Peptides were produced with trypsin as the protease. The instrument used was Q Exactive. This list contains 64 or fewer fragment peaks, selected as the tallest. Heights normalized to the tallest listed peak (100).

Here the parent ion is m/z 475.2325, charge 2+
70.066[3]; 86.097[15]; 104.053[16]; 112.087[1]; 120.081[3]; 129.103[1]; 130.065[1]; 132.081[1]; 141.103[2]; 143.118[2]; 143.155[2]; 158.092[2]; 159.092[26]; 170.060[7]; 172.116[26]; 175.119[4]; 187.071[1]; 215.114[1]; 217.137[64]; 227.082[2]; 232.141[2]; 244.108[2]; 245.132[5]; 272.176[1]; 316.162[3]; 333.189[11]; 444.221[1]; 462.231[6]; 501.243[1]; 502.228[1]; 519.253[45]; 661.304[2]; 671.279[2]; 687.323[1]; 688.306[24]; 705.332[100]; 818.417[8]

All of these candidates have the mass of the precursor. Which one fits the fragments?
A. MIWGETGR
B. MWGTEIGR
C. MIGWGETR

The answer is A, MIWGETGR. The matched b and y ions number 8 for A, 3 for B and 5 for C.

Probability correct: 99%
Ions assigned: y(1) 175.119, y(2) 232.141, y(3) 333.189, y(4) 462.231, y(5) 519.253, y(6) 705.332, y(7) 818.417, b(2) 245.132, y(1)-NH3 158.092, y(2)-NH3 215.114, y(3)-NH3 316.162, y(4)-H2O 444.221, y(5)-H2O 501.243, y(5)-NH3 502.228, y(6)-H2O 687.323, y(6)-NH3 688.306, a(2) 217.137, internal-GE 187.071, internal-WG 244.108, L/I immonium 86.097, M immonium 104.053, R-NH3 immonium 112.087, W immonium 159.092